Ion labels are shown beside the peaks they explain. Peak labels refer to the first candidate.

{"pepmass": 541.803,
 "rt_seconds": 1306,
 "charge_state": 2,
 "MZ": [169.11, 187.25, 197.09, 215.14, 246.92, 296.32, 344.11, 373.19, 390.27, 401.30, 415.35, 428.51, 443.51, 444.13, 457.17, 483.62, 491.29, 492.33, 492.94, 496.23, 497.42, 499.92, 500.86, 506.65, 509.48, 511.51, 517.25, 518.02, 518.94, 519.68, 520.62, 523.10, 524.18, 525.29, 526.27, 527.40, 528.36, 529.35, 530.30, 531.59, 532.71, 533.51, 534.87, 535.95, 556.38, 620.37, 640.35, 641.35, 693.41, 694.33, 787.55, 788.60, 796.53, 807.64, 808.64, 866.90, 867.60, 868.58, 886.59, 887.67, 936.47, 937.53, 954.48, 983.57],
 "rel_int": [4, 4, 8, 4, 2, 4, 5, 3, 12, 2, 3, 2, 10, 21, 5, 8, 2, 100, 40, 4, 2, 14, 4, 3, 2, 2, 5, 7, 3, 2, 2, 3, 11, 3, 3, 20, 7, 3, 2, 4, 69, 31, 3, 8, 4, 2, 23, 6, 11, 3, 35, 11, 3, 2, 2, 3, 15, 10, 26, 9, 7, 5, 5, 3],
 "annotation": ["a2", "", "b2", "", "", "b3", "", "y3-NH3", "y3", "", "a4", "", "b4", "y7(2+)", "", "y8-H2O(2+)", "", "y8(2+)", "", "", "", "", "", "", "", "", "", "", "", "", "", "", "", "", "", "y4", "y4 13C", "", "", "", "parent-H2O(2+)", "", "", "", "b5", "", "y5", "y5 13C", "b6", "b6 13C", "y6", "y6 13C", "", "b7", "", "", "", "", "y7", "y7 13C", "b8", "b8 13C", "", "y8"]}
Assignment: VPVFIHNEK
ID confidence: fairly confident
Competing matches: nothing close
Monoisotopic mass: 1081.5920 Da; Matched intensity: 64%; Cleavages seen: 8 of 8; Order taken from the database: none

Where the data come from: The sample: organism: Glycine max (soybean). Protein cleavage by trypsin. Recorded on LTQ Orbitrap. Fragment tolerance: 0.5 m/z.